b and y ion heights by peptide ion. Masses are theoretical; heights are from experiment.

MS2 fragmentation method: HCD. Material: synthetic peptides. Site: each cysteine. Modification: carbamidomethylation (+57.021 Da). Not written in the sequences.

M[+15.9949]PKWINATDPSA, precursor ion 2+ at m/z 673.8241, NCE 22
274.14	100	y(3)
389.17	15	y(4)
490.21	5	y(5)
537.26	13	b(9)²⁺
585.78	6	b(10)²⁺
629.30	20	b(11)²⁺
672.35	8	b(5)
675.29	5	y(7)
786.40	5	b(6)
857.43	6	b(7)
958.48	15	b(8)
974.46	3	y(9)
1073.51	95	b(9)

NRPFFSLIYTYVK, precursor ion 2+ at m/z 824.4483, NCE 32
147.11	70	y(1)
246.18	63	y(2)
271.15	35	b(2)
409.24	35	y(3)
431.73	21	b(7)²⁺
488.27	38	b(8)²⁺
510.29	31	y(4)
569.81	13	b(9)²⁺
620.33	23	b(10)²⁺
662.34	8	b(5)
673.36	23	y(5)
689.38	6	y(11)²⁺
749.37	15	b(6)
786.44	8	y(6)
862.46	83	b(7)
975.54	100	b(8)
1133.62	4	y(9)
1138.60	38	b(9)
1239.65	51	b(10)
1280.69	4	y(10)
1377.75	17	y(11)
1402.72	48	b(11)
1501.78	18	b(12)

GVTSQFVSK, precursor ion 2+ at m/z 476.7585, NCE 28
147.11	6	y(1)
157.10	26	b(2)
234.14	17	y(2)
258.14	6	b(3)
333.21	9	y(3)
348.19	1	y(6)²⁺
398.71	10	y(7)²⁺
480.28	13	y(4)
608.34	17	y(5)
695.37	35	y(6)
796.42	100	y(7)
806.40	2	b(8)

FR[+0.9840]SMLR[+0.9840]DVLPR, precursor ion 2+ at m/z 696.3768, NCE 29
175.12	3	y(1)
272.17	47	y(2)
305.16	31	b(2)
385.26	23	y(3)
392.19	11	b(3)
435.26	2	y(7)²⁺
484.32	15	y(4)
500.78	1	y(8)²⁺
523.23	2	b(4)
544.30	3	y(9)²⁺
599.35	36	y(5)
622.84	2	y(10)²⁺
636.32	2	b(5)
756.44	26	y(6)
869.52	23	y(7)
1000.56	17	y(8)
1087.59	100	y(9)

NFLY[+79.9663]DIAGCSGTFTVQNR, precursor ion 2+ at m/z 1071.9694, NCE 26
175.12	11	y(1)
262.12	11	b(2)
289.16	10	y(2)
375.20	21	b(3)
417.22	41	y(3)
516.29	21	y(4)
617.34	27	y(5)
618.23	6	b(4)
733.26	39	b(5)
764.40	10	y(6)
846.34	11	b(6)
917.38	18	b(7)
922.47	9	y(8)
1009.51	34	y(9)
1169.54	11	y(10)
1226.56	100	y(11)
1297.60	57	y(12)
1525.71	7	y(14)

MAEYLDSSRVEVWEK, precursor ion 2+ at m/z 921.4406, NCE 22
147.11	52	y(1)
276.16	53	y(2)
462.23	100	y(3)
561.30	65	y(4)
723.30	45	b(6)
755.88	57	y(12)²⁺
783.87	37	b(13)²⁺
820.40	38	y(13)²⁺
848.39	37	b(14)²⁺
1053.47	32	b(9)
1119.58	65	y(9)
1234.61	30	y(10)
1281.58	42	b(11)
1347.69	40	y(11)
1380.65	90	b(12)
1566.73	67	b(13)
1695.77	47	b(14)

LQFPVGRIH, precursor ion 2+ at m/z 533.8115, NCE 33
156.08	24	y(1)
242.15	62	b(2)
269.16	1	y(2)
339.71	23	y(6)²⁺
389.22	6	b(3)
413.24	11	y(7)²⁺
425.26	1	y(3)
482.28	10	y(4)
581.35	11	y(5)
678.40	100	y(6)
798.46	3	b(7)
825.47	58	y(7)
911.55	1	b(8)
953.53	2	y(8)

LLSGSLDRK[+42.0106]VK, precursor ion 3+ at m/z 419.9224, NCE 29
147.11	7	y(1)
227.18	6	b(2)
246.18	2	y(2)
286.70	1	y(4)²⁺
400.75	2	y(6)²⁺
444.27	6	y(7)²⁺
472.78	11	y(8)²⁺
516.30	100	y(9)²⁺
572.39	5	y(4)
572.84	27	y(10)²⁺
687.41	4	y(5)
800.50	2	y(6)
887.53	2	y(7)
944.55	3	y(8)
1031.58	2	y(9)

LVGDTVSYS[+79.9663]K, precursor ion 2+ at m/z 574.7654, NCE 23
213.16	47	b(2)
270.18	2	b(3)
314.11	2	y(2)
385.21	4	b(4)
486.26	2	b(5)
518.22	5	y(9)²⁺
564.21	7	y(4)
585.32	1	b(6)
663.27	3	y(5)
764.32	6	y(6)
879.35	4	y(7)
936.37	100	y(8)
1035.44	9	y(9)

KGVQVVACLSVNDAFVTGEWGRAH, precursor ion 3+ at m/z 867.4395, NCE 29
156.08	100	y(1)
227.11	8	y(2)
285.19	8	b(3)
313.66	5	y(5)²⁺
406.69	8	y(7)²⁺
421.73	5	b(8)²⁺
440.24	13	y(4)
457.22	11	y(8)²⁺
478.27	5	b(9)²⁺
506.75	13	y(9)²⁺
512.32	13	b(5)
521.79	11	b(10)²⁺
580.29	13	y(10)²⁺
611.39	24	b(6)
615.80	5	y(11)²⁺
626.32	24	y(5)
628.34	3	b(12)²⁺
673.32	3	y(12)²⁺
682.42	18	b(7)
685.86	37	b(13)²⁺
721.38	26	b(14)²⁺
730.34	11	y(13)²⁺
755.36	8	y(6)
794.91	8	b(15)²⁺
812.38	53	y(7)
842.46	21	b(8)
913.43	87	y(8)
955.54	21	b(9)
995.47	8	y(18)²⁺
1012.50	45	y(9)
1042.57	18	b(10)
1045.00	5	y(19)²⁺
1141.64	11	b(11)
1159.56	29	y(10)
1223.12	5	b(23)²⁺
1230.60	11	y(11)
1459.67	5	y(13)

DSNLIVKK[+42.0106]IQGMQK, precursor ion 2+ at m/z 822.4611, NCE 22
147.11	18	y(1)
275.17	25	y(2)
317.11	23	b(3)
406.21	6	y(3)
430.19	84	b(4)
463.23	56	y(4)
551.33	7	y(9)²⁺
591.29	36	y(5)
607.87	23	y(10)²⁺
619.86	5	b(11)²⁺
642.35	38	b(6)
664.41	19	y(11)²⁺
685.38	9	b(12)²⁺
704.38	28	y(6)
721.43	15	y(12)²⁺
764.95	100	y(13)²⁺
874.48	50	y(7)
940.55	23	b(8)
1002.58	71	y(8)
1053.63	23	b(9)
1101.64	95	y(9)
1181.69	34	b(10)
1214.73	41	y(10)
1238.71	6	b(11)
1369.75	62	b(12)
1497.81	6	b(13)

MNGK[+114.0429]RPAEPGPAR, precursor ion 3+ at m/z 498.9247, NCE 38
172.11	1	y(3)²⁺
175.12	20	y(1)
246.09	8	b(2)
249.15	18	y(5)²⁺
303.11	1	b(3)
343.21	8	y(3)
400.23	21	y(4)
475.76	10	y(9)²⁺
497.28	100	y(5)
596.83	14	y(10)²⁺
625.34	66	y(11)²⁺
626.33	12	y(6)
682.36	76	y(12)²⁺
697.36	5	y(7)
794.42	33	y(8)
998.48	3	b(8)

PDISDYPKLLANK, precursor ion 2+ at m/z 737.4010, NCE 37
147.11	8	y(1)
213.09	100	b(2)
261.16	13	y(2)
326.17	13	b(3)
332.19	11	y(3)
392.26	1	y(7)²⁺
413.20	4	b(4)
445.28	10	y(4)
528.23	12	b(5)
558.36	8	y(5)
574.82	2	y(10)²⁺
686.46	5	y(6)
691.29	4	b(6)
783.51	21	y(7)
946.57	8	y(8)
1029.53	2	b(9)
1061.60	4	y(9)
1148.63	9	y(10)
1261.72	2	y(11)
1376.74	2	y(12)